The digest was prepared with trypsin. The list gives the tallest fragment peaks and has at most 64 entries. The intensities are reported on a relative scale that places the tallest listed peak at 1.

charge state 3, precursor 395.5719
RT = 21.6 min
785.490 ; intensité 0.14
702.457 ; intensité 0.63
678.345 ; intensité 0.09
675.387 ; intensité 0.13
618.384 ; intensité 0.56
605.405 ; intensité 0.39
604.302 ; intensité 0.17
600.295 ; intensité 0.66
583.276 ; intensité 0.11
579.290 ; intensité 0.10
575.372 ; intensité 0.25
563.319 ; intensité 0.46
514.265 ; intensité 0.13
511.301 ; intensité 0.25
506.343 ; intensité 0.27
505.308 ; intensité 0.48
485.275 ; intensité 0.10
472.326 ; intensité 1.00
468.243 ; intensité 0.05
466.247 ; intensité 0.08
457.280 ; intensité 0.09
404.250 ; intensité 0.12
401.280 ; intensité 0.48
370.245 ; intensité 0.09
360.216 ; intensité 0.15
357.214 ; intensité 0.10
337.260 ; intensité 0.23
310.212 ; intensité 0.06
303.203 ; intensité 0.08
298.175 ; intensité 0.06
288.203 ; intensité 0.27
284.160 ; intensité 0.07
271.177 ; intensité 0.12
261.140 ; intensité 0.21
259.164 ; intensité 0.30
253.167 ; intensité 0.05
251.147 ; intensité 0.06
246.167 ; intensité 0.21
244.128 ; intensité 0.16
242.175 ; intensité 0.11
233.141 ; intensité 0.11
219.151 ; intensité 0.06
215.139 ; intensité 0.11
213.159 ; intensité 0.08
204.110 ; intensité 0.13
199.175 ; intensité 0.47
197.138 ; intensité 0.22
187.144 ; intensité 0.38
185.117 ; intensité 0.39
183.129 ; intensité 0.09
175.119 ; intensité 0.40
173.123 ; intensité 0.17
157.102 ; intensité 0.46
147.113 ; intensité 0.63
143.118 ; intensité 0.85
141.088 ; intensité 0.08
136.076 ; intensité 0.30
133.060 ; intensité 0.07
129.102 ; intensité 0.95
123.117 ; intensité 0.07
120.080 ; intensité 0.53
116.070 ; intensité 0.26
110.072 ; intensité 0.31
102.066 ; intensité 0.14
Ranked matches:
1. KIDQDIALIR	secure, 99%
PTMs: none
Formula: C52H93N15O16
Matched intensity: 21%
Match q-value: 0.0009
Assigned peaks: 175.119: y1, 288.203: y2, 401.280: y3, 472.326: y4, 357.214: b3, 485.275: b4, 600.295: b5, 271.177: y2-NH3, 468.243: b4-NH3, 583.276: b5-NH3, 457.280: a4